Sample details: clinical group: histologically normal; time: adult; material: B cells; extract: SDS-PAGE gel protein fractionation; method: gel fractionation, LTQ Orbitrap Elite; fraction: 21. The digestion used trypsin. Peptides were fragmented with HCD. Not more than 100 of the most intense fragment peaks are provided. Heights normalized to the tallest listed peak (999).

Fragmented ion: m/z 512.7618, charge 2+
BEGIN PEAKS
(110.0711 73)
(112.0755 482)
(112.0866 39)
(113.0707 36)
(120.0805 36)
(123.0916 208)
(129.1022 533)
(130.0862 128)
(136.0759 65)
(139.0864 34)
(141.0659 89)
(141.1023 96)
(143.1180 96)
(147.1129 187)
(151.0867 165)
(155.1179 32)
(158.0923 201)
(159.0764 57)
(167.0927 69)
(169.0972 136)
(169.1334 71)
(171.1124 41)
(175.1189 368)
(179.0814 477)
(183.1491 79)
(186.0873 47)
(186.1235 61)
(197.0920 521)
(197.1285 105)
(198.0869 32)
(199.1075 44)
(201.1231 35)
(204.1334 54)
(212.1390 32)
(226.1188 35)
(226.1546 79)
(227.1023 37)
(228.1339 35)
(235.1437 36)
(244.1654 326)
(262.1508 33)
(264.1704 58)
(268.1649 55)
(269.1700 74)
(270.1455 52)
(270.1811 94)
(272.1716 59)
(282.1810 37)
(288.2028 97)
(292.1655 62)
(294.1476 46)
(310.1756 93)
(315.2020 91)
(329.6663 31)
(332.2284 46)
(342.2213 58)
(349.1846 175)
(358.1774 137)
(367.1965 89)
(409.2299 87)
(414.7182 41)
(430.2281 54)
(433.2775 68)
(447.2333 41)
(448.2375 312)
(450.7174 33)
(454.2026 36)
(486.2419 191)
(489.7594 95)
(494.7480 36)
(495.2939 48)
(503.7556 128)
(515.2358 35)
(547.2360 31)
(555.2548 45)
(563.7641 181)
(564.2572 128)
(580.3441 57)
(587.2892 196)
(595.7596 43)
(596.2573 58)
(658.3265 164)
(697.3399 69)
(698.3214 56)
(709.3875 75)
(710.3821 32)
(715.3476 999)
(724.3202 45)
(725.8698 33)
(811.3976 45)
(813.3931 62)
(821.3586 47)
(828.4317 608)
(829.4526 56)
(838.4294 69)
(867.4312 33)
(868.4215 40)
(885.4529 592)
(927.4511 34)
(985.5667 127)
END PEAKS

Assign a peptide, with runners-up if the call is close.
[+42.0106]-PGIGATHSSR [firm]

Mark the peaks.
- y1, 175.1189
- y2, 262.1508
- y3, 349.1846
- y4, 486.2419
- y5, 587.2892
- y5++, 294.1476
- y6, 658.3265
- y6++, 329.6663
- y7, 715.3476
- y7++, 358.1774
- y8, 828.4317
- y8++, 414.7182
- y9, 885.4529
- b2, 197.0920
- b3, 310.1756
- b4, 367.1965
- y1-NH3, 158.0923
- y7-H2O, 697.3399
- y7-NH3, 698.3214
- y8-NH3, 811.3976
- y9-NH3, 868.4215
- b2-H2O, 179.0814
- b3-H2O, 292.1655
- a1, 112.0755
- a2, 169.0972
- a3, 282.1810
- prec-H2O++, 503.7556
- int GI-CO, 143.1180
- int GI, 171.1124
- int GIG, 228.1339
- Imm-H, 110.0711
- Imm-R-NH3, 112.0866

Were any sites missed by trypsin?
The peptide contains none.

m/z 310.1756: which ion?
The peak at m/z 310.1756 is the ion b3, which here means the first 3 residues (PGI), charge 1+.

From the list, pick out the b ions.
b2, b3 and b4.